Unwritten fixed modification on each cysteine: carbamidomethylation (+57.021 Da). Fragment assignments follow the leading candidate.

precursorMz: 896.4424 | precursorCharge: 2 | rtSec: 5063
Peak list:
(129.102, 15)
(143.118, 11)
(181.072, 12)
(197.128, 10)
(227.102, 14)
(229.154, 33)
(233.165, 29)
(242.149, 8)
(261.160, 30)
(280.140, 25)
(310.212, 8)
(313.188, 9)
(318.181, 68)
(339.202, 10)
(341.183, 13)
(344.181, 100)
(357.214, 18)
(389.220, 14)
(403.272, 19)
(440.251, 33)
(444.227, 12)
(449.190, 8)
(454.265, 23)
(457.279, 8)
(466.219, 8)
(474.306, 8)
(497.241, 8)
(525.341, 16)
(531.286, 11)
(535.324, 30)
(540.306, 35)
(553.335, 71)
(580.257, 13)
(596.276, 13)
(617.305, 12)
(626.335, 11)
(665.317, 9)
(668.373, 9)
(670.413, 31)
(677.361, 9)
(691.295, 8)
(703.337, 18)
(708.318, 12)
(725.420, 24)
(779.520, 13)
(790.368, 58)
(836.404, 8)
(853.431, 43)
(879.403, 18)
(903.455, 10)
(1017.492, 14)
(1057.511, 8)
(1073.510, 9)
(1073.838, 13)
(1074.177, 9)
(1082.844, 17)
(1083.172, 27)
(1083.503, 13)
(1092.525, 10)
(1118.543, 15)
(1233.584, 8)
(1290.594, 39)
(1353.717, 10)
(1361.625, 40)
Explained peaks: 531.286: y4+, 703.337: y6+ +GD, 790.368: y7+ +S, 903.455: y8+ +I, 1017.492: y9+ +N, 1118.543: y10+ +T, 1233.584: y11+ +D, 1290.594: y12+ +G, 1361.625: y13+ +A, 261.160: b2+ +LF, 318.181: b3+ +G, 129.102: y1-H2O+, 233.165: a2+, 242.149: int. GIA, 389.220: int. FGIA
Peptide matches:
  LFGIAGDTNISGDQQQK (very likely, 90%)
Formula: C76H122N22O28
Calculated monoisotopic mass: 1790.8799 Da
Precursor mass error: -5.4 ppm
Explained intensity: 30%
Bonds covered: 11 of 16
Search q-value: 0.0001
Protein match: Fructose-1,6-bisphosphatase isozyme 2 (NEMVEDRAFT_v1g172491, A7SNH7)
Protein positions: 53-69
Species: Nematostella vectensis
Precursor neutral mass: 1790.870 Da
Stretches of unproven order: L1-F2, G12-D13, Q14-K17

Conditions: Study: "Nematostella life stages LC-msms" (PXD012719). Sample: Nematostella vectensis. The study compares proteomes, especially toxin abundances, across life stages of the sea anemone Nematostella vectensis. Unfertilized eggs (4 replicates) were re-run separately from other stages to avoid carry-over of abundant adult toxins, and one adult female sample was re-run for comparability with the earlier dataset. Protein digestion was performed with trypsin. Spectra were acquired by HCD fragmentation; the instrument was Q Exactive.